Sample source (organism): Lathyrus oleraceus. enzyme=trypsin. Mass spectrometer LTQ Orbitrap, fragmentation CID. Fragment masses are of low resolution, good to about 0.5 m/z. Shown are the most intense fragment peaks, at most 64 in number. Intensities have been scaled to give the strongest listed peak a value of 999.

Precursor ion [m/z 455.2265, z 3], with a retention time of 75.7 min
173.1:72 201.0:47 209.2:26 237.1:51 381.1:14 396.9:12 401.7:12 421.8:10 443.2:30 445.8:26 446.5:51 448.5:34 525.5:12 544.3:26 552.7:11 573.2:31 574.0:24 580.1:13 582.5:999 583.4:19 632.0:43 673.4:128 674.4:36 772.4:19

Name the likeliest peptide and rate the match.
TVNREGYYYAK (prob. 99%)

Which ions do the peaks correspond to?
173.1: a2
443.2: a4
544.3: y4
573.2: y9-H2O++
582.5: y9++
632.0: y10++

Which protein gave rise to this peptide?
Stem 28 kDa glycoprotein (KIW84_045997, A0A9D5AXI9, Pisum sativum), residues 90 to 100; it is shared, with other genes numbering 1.

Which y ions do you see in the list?
y4, y9 and y10.